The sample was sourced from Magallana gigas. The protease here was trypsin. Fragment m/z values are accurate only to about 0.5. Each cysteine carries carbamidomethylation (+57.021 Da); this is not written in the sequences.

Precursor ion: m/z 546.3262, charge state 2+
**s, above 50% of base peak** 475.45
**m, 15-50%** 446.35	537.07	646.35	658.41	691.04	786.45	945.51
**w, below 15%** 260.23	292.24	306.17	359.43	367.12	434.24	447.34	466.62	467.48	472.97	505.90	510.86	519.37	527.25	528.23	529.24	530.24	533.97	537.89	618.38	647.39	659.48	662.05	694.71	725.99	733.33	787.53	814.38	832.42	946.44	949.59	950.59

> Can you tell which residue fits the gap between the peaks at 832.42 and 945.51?
The gap amounts to 113.09; the matching residue is leucine or isoleucine (L/I) at residue mass 113.08.

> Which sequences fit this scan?
- AAYQLVSVIK	99%

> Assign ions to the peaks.
260.23 → y2
306.17 → b3
359.43 → y3
434.24 → b4
446.35 → y4
447.34 → y4 M+1
475.45 → y8^2
510.86 → y9^2
519.37 → a5
530.24 → b5-NH3
537.07 → precursor-H2O^2
618.38 → a6
646.35 → b6
647.39 → b6 M+1
658.41 → y6
659.48 → y6 M+1
733.33 → b7
786.45 → y7
787.53 → y7 M+1
814.38 → b8-H2O
832.42 → b8
945.51 → b9
946.44 → b9 M+1
949.59 → y8
950.59 → y8 M+1

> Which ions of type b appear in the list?
b3, b4, b6, b7, b8 and b9.

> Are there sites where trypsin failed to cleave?
Missed sites: 0.

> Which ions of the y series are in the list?
y2, y3, y4, y6, y7, y8 and y9.

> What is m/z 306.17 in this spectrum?
The ion at m/z 306.17 is b3, corresponding to the first 3 residues (AAY), charge 1+.